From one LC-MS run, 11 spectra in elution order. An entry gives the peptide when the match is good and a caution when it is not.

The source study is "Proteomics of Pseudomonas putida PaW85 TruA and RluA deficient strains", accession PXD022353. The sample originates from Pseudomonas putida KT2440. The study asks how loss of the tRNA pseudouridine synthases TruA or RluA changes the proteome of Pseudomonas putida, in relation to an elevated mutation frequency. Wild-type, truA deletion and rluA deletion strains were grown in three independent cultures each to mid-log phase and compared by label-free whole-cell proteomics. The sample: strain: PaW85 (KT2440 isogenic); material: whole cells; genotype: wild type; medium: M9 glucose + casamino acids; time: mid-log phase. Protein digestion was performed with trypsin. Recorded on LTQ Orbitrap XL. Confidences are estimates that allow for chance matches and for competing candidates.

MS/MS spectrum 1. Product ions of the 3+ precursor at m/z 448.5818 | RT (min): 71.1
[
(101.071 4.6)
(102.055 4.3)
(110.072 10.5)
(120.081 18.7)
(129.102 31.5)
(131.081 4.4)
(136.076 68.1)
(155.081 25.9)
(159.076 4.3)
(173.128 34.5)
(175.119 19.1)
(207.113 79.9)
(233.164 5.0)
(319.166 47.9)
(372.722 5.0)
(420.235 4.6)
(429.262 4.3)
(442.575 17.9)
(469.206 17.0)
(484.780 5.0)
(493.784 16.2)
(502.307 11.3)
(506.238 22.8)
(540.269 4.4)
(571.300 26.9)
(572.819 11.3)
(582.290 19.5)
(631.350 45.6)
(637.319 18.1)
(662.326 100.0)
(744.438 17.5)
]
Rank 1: QASAELLEQARK
Assignment confidence: 0.95
Other possibilities: none
Calculated mass: 1342.7205 Da
Error: +2.3 ppm
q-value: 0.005
Peak assignments: 631.350: y5, 129.102: y1-18, 582.290: b6-18, 442.575: precursor-18^3+, 744.438: y6, 469.206: b5-18, 493.784: y8^2+, 572.819: y10^2+, 502.307: y4, 484.780: y8-18^2+, 372.722: y6^2+, 101.071: a1, 102.055: imm(E), 429.262: y7^2+

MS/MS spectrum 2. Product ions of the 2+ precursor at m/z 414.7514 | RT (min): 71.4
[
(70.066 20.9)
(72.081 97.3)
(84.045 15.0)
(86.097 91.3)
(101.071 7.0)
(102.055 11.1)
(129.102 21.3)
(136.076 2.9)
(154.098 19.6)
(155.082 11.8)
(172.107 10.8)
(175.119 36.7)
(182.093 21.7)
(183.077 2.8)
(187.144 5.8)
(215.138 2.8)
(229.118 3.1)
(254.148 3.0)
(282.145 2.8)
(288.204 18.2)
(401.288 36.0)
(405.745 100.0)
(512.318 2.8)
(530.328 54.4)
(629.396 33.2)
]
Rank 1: QAVEIIR
Assignment confidence: 0.90
Other possibilities: none
Calculated mass: 827.4865 Da
Error: +2.1 ppm
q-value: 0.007
Peak assignments: 405.745: precursor-18^2+, 72.081: imm(V), 86.097: imm(L/I), 530.328: y4, 175.119: y1, 401.288: y3, 629.396: y5, 182.093: b2-18, 288.204: y2, 84.045: imm(E-18), 102.055: imm(E), 172.107: a2, 101.071: a1, 229.118: internal VE, 512.318: y4-18, 183.077: b2-17, 282.145: b3-17

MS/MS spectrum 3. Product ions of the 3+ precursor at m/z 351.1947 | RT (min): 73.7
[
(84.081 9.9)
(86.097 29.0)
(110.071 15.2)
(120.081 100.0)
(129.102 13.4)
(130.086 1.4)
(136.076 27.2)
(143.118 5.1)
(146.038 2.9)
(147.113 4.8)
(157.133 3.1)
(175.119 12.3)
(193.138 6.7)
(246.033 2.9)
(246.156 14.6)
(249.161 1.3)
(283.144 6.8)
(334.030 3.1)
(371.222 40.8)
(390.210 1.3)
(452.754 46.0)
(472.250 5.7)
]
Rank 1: FYLRPEAR
Assignment confidence: 0.90
Other possibilities: none
Calculated mass: 1050.5611 Da
Error: +1.1 ppm
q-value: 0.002
Peak assignments: 120.081: imm(F), 452.754: y7^2+, 371.222: y6^2+, 86.097: imm(L/I), 136.076: imm(Y), 246.156: y2, 175.119: y1, 283.144: a2, 472.250: y4

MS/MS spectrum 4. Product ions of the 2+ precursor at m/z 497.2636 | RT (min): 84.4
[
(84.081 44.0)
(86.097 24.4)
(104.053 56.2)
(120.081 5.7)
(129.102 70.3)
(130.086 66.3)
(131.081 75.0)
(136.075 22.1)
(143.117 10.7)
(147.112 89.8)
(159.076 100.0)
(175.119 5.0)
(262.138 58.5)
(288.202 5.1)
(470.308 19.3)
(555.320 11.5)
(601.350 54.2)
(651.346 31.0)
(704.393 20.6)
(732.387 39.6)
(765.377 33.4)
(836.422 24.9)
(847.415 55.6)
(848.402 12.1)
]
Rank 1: RISLMMDK
Assignment confidence: 0.85
Other possibilities: none of these [0.15]
Calculated mass: 992.5147 Da
Error: -2.1 ppm
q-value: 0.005
Peak assignments: 147.112: y1, 129.102: y1-18, 130.086: y1-17, 262.138: y2, 104.053: imm(M), 847.415: b7, 601.350: b5, 84.081: imm(K-17), 732.387: b6, 86.097: imm(L/I), 704.393: a6, 470.308: b4

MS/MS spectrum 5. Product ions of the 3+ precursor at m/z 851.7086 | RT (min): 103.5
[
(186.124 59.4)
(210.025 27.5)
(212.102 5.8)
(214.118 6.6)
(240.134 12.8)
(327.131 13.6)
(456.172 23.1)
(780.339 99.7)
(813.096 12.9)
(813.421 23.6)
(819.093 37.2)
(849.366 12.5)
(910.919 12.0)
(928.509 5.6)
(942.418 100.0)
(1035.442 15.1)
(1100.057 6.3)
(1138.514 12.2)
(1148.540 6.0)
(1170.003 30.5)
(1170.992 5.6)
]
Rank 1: unknown

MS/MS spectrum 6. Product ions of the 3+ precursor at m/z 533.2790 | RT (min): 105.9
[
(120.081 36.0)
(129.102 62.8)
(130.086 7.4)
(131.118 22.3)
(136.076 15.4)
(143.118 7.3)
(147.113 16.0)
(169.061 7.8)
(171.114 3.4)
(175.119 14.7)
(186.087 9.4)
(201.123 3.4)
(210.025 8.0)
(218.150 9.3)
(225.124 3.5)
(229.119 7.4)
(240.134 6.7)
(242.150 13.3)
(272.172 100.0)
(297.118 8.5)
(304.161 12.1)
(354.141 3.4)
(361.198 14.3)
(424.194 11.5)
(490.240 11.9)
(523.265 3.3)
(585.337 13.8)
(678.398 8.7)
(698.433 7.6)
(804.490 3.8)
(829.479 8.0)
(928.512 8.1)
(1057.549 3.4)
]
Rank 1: unidentified

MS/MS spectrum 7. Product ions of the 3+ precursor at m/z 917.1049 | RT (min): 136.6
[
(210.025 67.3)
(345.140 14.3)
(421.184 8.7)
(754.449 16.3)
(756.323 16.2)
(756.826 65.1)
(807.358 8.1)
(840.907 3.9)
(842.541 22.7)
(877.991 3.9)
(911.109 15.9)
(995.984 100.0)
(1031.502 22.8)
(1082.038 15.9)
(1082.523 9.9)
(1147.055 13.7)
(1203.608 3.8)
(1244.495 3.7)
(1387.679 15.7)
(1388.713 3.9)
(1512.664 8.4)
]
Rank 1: QSEIETAPNVGNEESAKFIQGVC(+57.02)NK
Assignment confidence: 0.90
Other possibilities: none
Calculated mass: 2748.3025 Da
Error: -3.5 ppm
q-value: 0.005
Peak assignments: 995.984: y18^2+, 1031.502: y19^2+, 1082.038: y20^2+, 911.109: precursor-18^3+, 345.140: b3, 421.184: y3, 840.907: y15^2+

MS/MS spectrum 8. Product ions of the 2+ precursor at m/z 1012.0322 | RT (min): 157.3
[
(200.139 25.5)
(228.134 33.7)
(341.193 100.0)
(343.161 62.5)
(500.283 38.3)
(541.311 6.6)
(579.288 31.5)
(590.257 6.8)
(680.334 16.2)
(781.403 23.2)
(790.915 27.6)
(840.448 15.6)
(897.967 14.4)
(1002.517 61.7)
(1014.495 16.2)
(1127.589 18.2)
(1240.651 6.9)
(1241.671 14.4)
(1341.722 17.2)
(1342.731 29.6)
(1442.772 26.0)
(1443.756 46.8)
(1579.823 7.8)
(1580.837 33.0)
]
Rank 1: LNLVIDDGMRFVATTTEK
Assignment confidence: 0.55
Other possibilities: none of these [0.45]
Peak assignments: 228.134: b2, 579.288: y5, 200.139: a2, 1127.589: b10, 840.448: b8, 1240.651: y11

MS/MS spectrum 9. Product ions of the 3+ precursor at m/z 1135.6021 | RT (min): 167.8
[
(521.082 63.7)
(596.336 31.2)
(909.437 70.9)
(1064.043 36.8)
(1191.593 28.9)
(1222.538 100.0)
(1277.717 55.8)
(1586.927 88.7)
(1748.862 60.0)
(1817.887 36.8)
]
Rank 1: unknown

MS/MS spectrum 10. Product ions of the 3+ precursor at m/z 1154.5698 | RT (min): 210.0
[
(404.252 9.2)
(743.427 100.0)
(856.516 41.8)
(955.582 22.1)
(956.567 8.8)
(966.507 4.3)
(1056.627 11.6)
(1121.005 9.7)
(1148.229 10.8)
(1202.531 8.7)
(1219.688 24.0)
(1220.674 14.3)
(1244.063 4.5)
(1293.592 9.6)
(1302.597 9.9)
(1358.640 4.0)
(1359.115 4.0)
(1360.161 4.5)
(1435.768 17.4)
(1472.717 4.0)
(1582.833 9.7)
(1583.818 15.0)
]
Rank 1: no reliable match

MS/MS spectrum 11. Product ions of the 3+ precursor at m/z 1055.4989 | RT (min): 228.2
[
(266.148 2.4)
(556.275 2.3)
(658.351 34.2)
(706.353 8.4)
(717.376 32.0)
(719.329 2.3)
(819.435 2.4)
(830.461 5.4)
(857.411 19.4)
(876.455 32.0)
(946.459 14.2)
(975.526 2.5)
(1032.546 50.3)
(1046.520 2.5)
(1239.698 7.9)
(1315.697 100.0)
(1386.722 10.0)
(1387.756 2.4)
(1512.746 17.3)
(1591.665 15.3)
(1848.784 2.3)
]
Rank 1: AGVEAQYNIDQGDTEWAPSVGVGLNFGGSPK picked at isotope +1
Assignment confidence: 0.90
Other possibilities: none
Calculated mass: 3162.4894 Da
Peak assignments: 1315.697: y14, 1032.546: y11, 658.351: y14^2+, 876.455: y9, 1591.665: b15, 946.459: b9, 1386.722: y15, 706.353: y7, 975.526: y10, 819.435: y8, 719.329: b7, 1848.784: b17, 556.275: b6